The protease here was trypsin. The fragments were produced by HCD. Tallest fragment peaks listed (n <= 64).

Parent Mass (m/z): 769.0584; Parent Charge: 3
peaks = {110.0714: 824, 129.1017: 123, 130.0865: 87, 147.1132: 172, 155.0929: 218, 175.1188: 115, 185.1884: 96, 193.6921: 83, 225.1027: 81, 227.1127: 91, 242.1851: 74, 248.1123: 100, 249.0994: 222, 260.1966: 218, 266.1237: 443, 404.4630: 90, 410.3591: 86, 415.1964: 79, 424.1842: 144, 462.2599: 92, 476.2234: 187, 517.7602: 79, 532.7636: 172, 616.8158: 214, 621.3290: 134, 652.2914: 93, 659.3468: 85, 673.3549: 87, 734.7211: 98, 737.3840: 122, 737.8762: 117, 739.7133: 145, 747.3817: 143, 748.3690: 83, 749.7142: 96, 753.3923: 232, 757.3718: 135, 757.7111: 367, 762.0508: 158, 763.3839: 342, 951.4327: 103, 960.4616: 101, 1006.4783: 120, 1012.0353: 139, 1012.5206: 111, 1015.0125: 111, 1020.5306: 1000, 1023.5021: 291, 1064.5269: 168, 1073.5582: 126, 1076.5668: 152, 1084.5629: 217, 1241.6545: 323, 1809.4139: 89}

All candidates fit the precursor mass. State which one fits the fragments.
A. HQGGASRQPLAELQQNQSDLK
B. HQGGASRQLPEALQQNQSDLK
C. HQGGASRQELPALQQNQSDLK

Answer: C, HQGGASRQELPALQQNQSDLK. Matching the b and y ions to the spectrum gives 12 for A, 12 for B and 18 for C.

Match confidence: 99%
Fragment matches: 147.1132 is y1, 260.1966 is y2, 462.2599 is y4, 960.4616 is y8, 1073.5582 is y9, 1241.6545 is y11, 621.3290 is y11^2, 1020.5306 is y19^2, 1084.5629 is y20^2, 266.1237 is b2, 951.4327 is b9, 476.2234 is b9^2, 1064.5269 is b10, 532.7636 is b10^2, 616.8158 is b12^2, 673.3549 is b13^2, 737.3840 is b14^2, 1023.5021 is b19^2, 129.1017 is y1-18, 130.0865 is y1-17, 242.1851 is y2-18, 248.1123 is b2-18, 249.0994 is b2-17, 763.3839 is p-17^3, 110.0714 is imm(H)